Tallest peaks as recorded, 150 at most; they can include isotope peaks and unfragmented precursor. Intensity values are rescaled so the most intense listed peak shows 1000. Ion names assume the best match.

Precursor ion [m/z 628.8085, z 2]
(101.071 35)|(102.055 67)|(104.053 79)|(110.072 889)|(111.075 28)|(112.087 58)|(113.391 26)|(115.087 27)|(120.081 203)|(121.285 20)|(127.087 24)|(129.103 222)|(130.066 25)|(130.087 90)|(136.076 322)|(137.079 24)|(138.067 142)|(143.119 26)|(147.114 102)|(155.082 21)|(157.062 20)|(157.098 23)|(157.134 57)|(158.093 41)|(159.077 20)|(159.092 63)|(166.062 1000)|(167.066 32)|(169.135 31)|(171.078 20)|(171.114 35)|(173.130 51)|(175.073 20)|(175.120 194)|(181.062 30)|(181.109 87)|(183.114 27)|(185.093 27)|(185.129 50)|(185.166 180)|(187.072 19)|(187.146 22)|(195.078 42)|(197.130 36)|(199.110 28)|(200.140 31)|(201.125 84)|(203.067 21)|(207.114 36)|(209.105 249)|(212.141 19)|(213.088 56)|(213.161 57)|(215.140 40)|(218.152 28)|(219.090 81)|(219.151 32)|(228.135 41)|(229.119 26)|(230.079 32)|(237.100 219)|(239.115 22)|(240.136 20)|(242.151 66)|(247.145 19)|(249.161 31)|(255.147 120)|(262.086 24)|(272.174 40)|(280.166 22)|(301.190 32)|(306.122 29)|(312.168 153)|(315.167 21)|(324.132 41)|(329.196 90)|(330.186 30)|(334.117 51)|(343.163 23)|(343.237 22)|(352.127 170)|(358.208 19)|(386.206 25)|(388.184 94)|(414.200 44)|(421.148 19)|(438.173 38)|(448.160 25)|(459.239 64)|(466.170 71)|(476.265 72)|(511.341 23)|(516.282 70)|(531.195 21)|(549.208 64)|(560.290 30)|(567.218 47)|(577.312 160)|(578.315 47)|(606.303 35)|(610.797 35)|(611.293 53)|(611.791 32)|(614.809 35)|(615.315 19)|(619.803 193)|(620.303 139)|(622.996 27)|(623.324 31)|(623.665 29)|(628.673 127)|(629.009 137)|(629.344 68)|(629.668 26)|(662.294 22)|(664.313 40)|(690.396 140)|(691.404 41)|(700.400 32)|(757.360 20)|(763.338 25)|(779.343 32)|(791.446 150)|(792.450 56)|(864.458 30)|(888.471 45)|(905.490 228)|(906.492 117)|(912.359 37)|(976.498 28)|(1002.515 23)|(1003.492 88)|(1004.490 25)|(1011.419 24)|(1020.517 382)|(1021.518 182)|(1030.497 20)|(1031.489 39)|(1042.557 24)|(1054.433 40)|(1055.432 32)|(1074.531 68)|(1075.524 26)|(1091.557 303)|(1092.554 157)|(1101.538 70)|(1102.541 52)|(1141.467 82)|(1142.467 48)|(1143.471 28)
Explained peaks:
166.062  b1
110.072  Imm-H
1020.517  y9
1091.557  y10
209.105  a2
905.490  y8
237.100  b2
120.081  Imm-F
175.120  y1
619.803  precursor-H2O++
1021.518  y9 13C
352.127  b3
577.312  y5
1092.554  y10 13C
312.168  y3-NH3
791.446  y7
138.067  a1
690.396  y6
620.303  precursor-H2O++ 13C
255.147  y2-NH3
906.492  y8 13C
329.196  y3
1003.492  y9-NH3
219.090  b2-H2O
476.265  y4
466.170  b4
1074.531  y10-NH3
549.208  b5-H2O
459.239  y4-NH3
112.087  Imm-R-NH3
792.450  y7 13C
334.117  b3-H2O
578.315  y5 13C
567.218  b5
691.404  y6 13C
158.093  y1-NH3
324.132  a3
272.174  y2
215.140  internal-TL
438.173  a4
197.130  internal-TL-H2O
167.066  b1 13C
230.079  internal-DN
560.290  y5-NH3
111.075  Imm-H 13C
1075.524  y10-NH3 13C
448.160  b4-H2O
1004.490  y9-NH3 13C
763.338  b7-H2O
127.087  internal-GP-CO
1002.515  y9-H2O
662.294  b6-H2O
187.146  internal-TL-CO
155.082  internal-GP
159.077  internal-AD-CO
187.072  internal-AD
Proposed peptide: (+27.99)-HADNTLTFGPR (fairly high, 90%)
Modifications: formylation on the N-terminus; Elemental formula: C54H81N17O18; Precursor error: +6.3 ppm; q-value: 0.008; Order taken from the database: none

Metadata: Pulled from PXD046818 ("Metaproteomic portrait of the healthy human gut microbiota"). The digesting enzyme was trypsin. The mass spectrometer used was orbitrap, with HCD as the fragmentation method.